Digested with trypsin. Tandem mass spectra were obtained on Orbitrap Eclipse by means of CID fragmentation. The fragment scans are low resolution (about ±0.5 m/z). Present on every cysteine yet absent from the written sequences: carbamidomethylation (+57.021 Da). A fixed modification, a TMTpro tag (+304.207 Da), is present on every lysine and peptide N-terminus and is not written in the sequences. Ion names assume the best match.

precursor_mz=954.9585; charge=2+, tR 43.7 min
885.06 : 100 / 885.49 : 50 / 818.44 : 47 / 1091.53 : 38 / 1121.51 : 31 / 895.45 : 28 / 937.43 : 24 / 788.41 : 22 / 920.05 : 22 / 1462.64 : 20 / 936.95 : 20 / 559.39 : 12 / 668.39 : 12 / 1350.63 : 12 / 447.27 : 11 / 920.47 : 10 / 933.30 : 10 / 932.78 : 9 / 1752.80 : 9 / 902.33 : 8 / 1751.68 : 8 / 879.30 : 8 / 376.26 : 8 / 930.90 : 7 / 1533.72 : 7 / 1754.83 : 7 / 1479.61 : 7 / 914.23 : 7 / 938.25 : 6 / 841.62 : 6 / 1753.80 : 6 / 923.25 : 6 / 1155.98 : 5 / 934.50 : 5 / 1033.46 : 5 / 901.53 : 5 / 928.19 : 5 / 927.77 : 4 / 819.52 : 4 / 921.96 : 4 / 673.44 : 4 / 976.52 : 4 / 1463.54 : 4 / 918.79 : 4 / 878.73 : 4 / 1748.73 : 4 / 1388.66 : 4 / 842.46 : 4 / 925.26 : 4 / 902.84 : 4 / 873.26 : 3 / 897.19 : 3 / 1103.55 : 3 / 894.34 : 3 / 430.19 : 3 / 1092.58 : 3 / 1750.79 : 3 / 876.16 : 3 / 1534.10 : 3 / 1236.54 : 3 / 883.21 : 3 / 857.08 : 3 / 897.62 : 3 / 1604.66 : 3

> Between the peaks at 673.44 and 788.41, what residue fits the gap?
The gap is 114.97, which matches aspartate (D), residue mass 115.03.

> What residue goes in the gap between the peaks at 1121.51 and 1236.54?
They sit 115.03 apart, and that matches aspartate (D) (residue mass 115.03).

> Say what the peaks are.
430.19 -> y4 | 559.39 -> y5 +E | 818.44 -> y8 +GSD | 933.30 -> y9 +D | 1121.51 -> y11 +ST | 1236.54 -> y12 +D | 1462.64 -> y14 +PE | 1533.72 -> y15 +A | 376.26 -> b1 +A | 447.27 -> b2 +A | 673.44 -> b4 +PE | 788.41 -> b5 +D | 976.52 -> b7 +ST | 1091.53 -> b8 +D | 1350.63 -> b11 +GSD | 1479.61 -> b12 +E | 1103.55 -> y11-18 | 819.52 -> y8 M+1 | 934.50 -> y9 M+1 | 1092.58 -> b8 M+1 | 1463.54 -> y14 M+1

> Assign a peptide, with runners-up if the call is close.
#1 AAPEDSTDGSDEAIAR (confidence 99%)

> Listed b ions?
b1, b2, b4, b5, b7, b8, b11 and b12.

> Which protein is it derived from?
GTP 3',8-cyclase (moaA, A0A291Q5G7), residues 288 to 303.

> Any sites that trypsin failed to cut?
There are none.

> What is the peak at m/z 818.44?
Ion: y8. m/z: 818.44. Corresponds to the last 8 residues (GSDEAIAR), charge 1+.